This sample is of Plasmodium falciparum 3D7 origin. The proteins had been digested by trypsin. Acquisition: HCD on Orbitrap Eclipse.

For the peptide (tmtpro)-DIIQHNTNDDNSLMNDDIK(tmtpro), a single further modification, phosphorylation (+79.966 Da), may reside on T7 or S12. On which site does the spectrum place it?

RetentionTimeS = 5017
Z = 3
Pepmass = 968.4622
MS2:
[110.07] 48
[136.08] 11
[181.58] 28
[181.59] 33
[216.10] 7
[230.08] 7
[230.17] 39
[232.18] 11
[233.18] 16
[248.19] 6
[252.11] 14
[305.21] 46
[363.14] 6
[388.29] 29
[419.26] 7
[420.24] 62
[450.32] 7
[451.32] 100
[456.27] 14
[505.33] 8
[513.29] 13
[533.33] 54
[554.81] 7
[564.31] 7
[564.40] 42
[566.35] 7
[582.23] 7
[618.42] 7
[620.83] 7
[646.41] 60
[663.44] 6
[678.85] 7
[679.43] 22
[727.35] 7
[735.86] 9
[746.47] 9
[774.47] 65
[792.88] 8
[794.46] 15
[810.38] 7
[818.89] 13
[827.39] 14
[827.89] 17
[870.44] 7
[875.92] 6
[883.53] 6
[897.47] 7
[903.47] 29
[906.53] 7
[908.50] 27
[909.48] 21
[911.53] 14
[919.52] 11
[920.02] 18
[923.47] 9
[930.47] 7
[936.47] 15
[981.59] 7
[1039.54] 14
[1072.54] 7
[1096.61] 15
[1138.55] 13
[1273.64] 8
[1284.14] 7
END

Evidence: b8++ at 620.83, b10++ at 735.86 and b11++ at 792.88. Fits S12. Does not fit T7. S12 is the modified position, so the peptide reads (tmtpro)-DIIQHNTNDDNS(ph)LMNDDIK(tmtpro).

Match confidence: confident
Assigned peaks: 110.07 Imm-H | 216.10 int NT | 230.08 int ND | 252.11 int HN | 305.21 intact tag | 420.24 b1 | 451.32 y1 | 456.27 b5++ | 505.33 a2 | 513.29 b6++ | 533.33 b2 | 554.81 b7-H2O++ | 564.40 y2 | 618.42 a3 | 620.83 b8++ | 646.41 b3 | 679.43 y3 | 727.35 b10-NH3++ | 735.86 b10++ | 746.47 a4 | 774.47 b4 | 792.88 b11++ | 794.46 y4 | 827.39 b12-H3PO4++ | 827.89 b12-H3PO4++ isotope | 883.53 a5 | 908.50 y5 | 911.53 b5 | 1039.54 y6